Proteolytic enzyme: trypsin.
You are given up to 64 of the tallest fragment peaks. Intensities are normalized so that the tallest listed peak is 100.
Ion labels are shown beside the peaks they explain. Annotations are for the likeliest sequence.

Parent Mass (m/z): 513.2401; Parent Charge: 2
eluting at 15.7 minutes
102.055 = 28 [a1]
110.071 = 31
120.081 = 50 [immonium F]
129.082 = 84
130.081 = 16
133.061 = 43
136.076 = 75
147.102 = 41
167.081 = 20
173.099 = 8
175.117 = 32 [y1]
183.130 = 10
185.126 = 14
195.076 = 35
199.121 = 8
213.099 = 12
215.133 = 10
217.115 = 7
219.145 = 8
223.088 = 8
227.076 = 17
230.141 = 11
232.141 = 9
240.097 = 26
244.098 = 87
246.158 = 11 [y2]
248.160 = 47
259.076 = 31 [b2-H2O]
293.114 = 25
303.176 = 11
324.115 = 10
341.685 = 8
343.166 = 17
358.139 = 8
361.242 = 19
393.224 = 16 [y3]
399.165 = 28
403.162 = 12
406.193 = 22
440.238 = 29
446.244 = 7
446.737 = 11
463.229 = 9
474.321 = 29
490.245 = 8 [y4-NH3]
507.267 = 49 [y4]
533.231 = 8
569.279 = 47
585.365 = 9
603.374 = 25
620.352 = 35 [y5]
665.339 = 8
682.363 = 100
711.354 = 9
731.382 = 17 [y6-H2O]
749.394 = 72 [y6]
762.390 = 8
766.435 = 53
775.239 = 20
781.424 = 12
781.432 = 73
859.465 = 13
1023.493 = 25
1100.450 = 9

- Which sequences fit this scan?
  EM[Oxidation]ELNFAR, confident